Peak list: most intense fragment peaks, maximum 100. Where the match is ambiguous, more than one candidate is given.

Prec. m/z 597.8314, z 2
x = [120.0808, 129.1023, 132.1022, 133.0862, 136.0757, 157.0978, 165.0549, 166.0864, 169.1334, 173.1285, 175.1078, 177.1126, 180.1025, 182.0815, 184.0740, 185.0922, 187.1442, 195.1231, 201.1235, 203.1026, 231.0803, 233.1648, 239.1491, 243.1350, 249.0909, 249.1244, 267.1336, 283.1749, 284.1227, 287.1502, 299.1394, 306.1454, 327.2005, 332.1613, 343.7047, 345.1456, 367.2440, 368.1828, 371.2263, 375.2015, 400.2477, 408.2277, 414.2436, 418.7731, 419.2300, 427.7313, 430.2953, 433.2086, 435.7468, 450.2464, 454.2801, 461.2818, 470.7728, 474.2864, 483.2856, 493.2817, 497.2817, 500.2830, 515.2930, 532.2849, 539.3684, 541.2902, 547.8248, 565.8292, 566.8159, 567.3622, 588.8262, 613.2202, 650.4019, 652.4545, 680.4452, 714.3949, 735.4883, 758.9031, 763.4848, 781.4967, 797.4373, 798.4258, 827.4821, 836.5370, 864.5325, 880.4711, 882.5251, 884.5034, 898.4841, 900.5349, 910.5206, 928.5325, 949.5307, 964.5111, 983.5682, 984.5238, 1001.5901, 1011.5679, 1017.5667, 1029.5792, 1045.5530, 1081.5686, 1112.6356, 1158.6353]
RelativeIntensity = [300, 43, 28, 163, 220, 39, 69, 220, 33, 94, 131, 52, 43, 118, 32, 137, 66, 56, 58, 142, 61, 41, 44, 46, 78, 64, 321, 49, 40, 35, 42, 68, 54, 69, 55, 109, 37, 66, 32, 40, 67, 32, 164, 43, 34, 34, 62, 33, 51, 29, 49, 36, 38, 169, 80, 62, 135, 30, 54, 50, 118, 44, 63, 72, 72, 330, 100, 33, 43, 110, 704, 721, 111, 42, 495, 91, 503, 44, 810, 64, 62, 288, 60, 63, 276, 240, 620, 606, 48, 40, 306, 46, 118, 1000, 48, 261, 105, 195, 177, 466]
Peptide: IPRSILM[+15.9949]TTF (confidence 0.99)
PTMs: oxidation on M7 | Elemental formula: C54H91N13O15S | Calculated mass: 1193.6478 Da | Mass error: +0.3 ppm | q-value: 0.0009 | Measured neutral mass: 1193.648 Da | Residues the ladder does not order: none
Annotation: [(120.08, "Imm-F"), (166.09, "y1"), (173.13, "SI-CO internal"), (175.11, "TT-CO internal"), (185.09, "TT-H2O internal"), (201.12, "SI internal"), (203.10, "TT internal"), (231.08, "M[+15.9949]T-H2O internal"), (249.09, "M[+15.9949]T internal"), (249.12, "y2-H2O"), (267.13, "y2"), (367.24, "b3"), (368.18, "y3"), (414.24, "b7^2"), (454.28, "b4"), (515.29, "b9^2"), (532.28, "y9-H2O^2"), (539.37, "a5"), (541.29, "y9^2"), (565.83, "p-CH4SO^2"), (567.36, "b5"), (588.83, "p-H2O^2"), (652.45, "a6"), (680.45, "b6"), (714.39, "PRSILM[+15.9949] internal"), (763.48, "b7-CH4SO"), (827.48, "b7"), (864.53, "b8-CH4SO"), (900.53, "a8"), (910.52, "b8-H2O"), (928.53, "b8"), (984.52, "y8"), (1011.57, "b9-H2O"), (1029.58, "b9"), (1081.57, "y9")]

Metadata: This sample is of Homo sapiens origin. Sample details: material: primary tumor tissue (colon); clinical group: colorectal adenocarcinoma; extract: HLA class I peptides (W6/32 immunoprecipitation). Proteolytic digestion was not part of the sample preparation. Spectrometer: Orbitrap Ascend.